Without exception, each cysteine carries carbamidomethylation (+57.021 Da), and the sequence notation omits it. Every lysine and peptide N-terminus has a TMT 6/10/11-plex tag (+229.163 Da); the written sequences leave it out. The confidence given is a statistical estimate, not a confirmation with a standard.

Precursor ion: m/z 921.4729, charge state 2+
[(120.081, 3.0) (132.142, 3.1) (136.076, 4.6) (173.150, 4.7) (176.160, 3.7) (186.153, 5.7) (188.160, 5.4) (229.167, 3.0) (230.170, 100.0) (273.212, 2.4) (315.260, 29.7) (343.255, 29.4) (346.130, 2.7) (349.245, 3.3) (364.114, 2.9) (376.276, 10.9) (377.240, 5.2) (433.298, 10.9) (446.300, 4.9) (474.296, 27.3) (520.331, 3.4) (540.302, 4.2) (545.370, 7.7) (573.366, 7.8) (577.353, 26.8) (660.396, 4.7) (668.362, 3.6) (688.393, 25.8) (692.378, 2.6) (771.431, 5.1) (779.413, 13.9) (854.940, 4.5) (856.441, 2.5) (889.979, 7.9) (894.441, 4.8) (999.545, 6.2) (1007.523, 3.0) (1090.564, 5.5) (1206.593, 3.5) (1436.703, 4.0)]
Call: IMVDM(ox)LDSDGSGK
Probability correct: 99%
Error: -0.2 ppm
Intensity explained: 81%
Backbone bonds with an ion: 12 of 12
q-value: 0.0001
Source protein: Calpain-2 catalytic subunit (CAPN2, P17655)
Location: 579-591
Protein's organism: Homo sapiens
Order taken from the database: none
Peak identities: cleaved tag = 230.170, a1 = 315.260, b1 = 343.255, y1 = 376.276, y2 = 433.298, a2 = 446.300, b2 = 474.296, y3 = 520.331, a3 = 545.370, b3 = 573.366, y4 = 577.353, a4 = 660.396, b4 = 688.393, y5 = 692.378, b5-CH4SO = 771.431, y6 = 779.413, y7 = 894.441, b7-CH4SO = 999.545, y8 = 1007.523, y9-CH4SO = 1090.564

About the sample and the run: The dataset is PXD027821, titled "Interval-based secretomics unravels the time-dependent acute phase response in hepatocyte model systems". The biological source of the sample is Homo sapiens. The study measures time-resolved protein secretion of the hepatocyte cell lines HepG2 and HepaRG after acute-phase stimulation with IL1b or IL6, using short serum-free collection windows over several days. It also tests ADAM and matrix metalloprotease inhibitors, such as TAPI-0, for their effect on cell surface shedding. Samples were multiplexed with TMT labels. Sample conditions: material: secretome (cell culture supernatant). Protease used: trypsin. The peptides were measured on Q Exactive.